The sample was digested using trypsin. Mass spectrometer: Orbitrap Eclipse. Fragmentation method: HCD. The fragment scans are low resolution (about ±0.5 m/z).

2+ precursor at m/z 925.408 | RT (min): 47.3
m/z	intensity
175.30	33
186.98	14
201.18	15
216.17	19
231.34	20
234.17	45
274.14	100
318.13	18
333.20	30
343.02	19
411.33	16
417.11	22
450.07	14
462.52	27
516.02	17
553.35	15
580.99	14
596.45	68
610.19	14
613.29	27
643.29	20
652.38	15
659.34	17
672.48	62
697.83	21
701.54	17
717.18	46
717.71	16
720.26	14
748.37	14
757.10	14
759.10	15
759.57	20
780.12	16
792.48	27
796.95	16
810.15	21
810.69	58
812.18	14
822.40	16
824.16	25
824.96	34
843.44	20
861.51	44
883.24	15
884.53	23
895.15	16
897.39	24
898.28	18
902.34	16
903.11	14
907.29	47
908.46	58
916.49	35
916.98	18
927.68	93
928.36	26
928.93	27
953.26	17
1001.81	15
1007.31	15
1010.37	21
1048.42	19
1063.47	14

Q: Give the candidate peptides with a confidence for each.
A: DDWSGSDGKDDPIEVSK - 99%

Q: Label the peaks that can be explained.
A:
234.17 y2
333.20 y3
462.52 y4
672.48 y6
902.34 y8
516.02 y9²⁺
717.18 y14²⁺
810.69 y15²⁺
417.11 b3
1063.47 b10
216.17 y2-H2O
916.49 precursor-H2O²⁺

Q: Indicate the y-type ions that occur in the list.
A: y2, y3, y4, y6, y8, y9, y14 and y15.

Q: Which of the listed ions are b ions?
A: b3 and b10.

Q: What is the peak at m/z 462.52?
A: Peak m/z 462.52 -> y4: the last 4 residues (EVSK), charge 1+.